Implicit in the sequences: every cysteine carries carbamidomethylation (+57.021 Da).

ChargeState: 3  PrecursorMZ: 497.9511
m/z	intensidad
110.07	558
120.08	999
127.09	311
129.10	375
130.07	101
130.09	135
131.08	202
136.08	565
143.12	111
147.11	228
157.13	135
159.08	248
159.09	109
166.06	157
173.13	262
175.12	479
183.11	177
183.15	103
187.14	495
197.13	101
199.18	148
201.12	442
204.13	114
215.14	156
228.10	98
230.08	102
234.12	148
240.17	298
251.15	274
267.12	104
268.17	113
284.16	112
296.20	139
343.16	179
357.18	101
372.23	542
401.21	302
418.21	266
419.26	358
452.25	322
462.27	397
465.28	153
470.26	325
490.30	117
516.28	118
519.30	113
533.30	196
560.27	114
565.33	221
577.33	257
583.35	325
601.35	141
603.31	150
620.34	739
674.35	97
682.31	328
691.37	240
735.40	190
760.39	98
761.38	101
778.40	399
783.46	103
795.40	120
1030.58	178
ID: ISVTSLLSASASGK(carb)K 90%
Calculated monoisotopic mass: 1490.8304 Da
Mass error: +0.7 ppm
Matched intensity: 34%
Backbone bonds with an ion: 8 of 14
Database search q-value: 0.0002
Observed mass: 1490.831 Da
Residues the ladder does not order: I1-S2, V3-L6, S12-K14
Interpreted peaks: y1-H2O 129.10; y1-NH3 130.09; y1 147.11; a2 173.13; b2-H2O 183.11; b2 201.12; y4 462.27; b5-H2O 470.26; y5-NH3 516.28; y5 533.30; b6-H2O 583.35; b6 601.35; y6-NH3 603.31; y6 620.34; y7-NH3 674.35; y7 691.37; y8-H2O 760.39; y8-NH3 761.38; y8 778.40; b8-H2O 783.46; b11 1030.58

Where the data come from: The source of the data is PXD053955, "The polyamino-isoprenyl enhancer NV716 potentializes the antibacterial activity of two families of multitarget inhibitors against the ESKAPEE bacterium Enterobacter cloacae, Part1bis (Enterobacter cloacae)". Species of origin: Enterobacter cloacae. Sample conditions: strain: ATCC 23355; material: cell lysate; extract: streptavidin enrichment of click-labelled proteins. Cleaved with trypsin. The mass spectrometer used for acquisition was Q Exactive Plus. Fragment peaks have been charge-reduced to 1+ wherever their charge could be determined.